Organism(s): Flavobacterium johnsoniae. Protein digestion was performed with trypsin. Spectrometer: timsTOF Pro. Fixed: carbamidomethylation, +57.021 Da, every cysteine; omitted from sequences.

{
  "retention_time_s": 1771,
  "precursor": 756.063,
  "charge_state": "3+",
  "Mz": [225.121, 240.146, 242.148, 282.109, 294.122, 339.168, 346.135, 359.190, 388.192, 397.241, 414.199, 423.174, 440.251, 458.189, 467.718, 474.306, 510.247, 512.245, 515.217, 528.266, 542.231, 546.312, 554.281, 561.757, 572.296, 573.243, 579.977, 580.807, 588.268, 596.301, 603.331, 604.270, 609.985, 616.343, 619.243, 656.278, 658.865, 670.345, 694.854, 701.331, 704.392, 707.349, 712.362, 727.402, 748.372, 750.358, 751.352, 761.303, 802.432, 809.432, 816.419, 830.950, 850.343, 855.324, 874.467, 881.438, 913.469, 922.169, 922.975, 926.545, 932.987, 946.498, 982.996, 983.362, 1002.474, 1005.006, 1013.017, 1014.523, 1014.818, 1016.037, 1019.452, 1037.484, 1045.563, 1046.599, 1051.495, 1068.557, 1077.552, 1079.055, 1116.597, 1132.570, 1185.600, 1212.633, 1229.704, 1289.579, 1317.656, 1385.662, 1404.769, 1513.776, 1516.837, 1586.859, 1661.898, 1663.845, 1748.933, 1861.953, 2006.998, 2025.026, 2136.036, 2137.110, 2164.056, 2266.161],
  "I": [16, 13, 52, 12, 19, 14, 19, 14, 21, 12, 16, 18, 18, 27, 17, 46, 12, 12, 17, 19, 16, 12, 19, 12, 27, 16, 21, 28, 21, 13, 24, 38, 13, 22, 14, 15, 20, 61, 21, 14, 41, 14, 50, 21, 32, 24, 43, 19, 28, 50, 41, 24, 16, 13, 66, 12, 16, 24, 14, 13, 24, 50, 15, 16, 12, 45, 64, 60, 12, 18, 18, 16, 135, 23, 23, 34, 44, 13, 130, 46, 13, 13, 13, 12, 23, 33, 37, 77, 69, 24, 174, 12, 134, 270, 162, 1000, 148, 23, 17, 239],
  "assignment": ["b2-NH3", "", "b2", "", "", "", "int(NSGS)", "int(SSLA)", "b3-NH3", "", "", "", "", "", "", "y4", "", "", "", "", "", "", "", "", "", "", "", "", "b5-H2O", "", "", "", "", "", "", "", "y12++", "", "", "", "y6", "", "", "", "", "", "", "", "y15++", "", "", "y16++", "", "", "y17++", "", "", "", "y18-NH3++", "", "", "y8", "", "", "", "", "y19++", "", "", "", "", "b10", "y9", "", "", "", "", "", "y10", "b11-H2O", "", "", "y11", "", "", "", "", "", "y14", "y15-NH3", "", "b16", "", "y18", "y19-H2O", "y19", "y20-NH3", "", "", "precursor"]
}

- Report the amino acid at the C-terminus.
  Lysine, symbol K.

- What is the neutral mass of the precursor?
  Using (m/z − 1.00728) × 3, the mass is 2265.167 Da.

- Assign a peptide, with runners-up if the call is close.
  LQYNSGSISSLAVNQTEAQKK
Certainty: almost certain, 99%

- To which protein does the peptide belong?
  RND transporter (BKM63_15975, A0A1J7BNW5), residues 211 to 231 (other genes whose proteins hold it: 1).

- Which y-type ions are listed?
  y4, y6, y8, y9, y10, y11, y12, y14, y15, y16, y17, y18 and y19.

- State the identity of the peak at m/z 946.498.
  m/z 946.498: y8, the last 8 residues (NQTEAQKK), charge 1+.

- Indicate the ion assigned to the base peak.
  m/z 2025.026 is assigned as y19, that is, the last 19 residues (YNSGSISSLAVNQTEAQKK), charge 1+.